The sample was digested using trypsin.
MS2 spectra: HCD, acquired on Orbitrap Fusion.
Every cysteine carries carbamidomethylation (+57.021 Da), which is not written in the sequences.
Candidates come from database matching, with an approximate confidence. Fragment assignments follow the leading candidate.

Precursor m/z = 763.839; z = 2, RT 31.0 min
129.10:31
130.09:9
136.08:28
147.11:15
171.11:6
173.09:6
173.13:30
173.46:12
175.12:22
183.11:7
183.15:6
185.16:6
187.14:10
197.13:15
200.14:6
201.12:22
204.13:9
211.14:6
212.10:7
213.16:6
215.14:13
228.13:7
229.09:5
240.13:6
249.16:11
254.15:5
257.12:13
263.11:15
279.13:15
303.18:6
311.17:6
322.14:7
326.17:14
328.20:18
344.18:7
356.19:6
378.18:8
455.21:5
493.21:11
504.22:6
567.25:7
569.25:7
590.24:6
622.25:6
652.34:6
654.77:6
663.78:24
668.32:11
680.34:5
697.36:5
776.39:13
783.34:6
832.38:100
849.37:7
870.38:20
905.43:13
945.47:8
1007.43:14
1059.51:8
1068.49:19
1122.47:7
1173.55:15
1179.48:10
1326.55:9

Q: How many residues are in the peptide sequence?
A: Its length is 13 residues.

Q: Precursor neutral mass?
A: M = (m/z − 1.00728) × 2 = 1525.663 Da.

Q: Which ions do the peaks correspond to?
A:
136.08 → Y immonium
173.13 → a2
175.12 → y1
183.11 → b2-H2O
201.12 → b2
504.22 → y8^2+
569.25 → y4
590.24 → y10^2+
654.77 → y11-H2O^2+
663.78 → y11^2+
668.32 → y5
783.34 → y6
870.38 → y7
1007.43 → y8
1122.47 → y9
1179.48 → y10
1326.55 → y11

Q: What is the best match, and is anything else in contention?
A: SIFGDHSDVYACR
Reliability: secure, 99%

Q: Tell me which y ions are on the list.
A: y1, y4, y5, y6, y7, y8, y9, y10 and y11.

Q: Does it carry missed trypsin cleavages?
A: None present.

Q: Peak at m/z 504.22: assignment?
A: The m/z 504.22 peak is y8^2+, meaning the last 8 residues (HSDVYACR), charge 2+.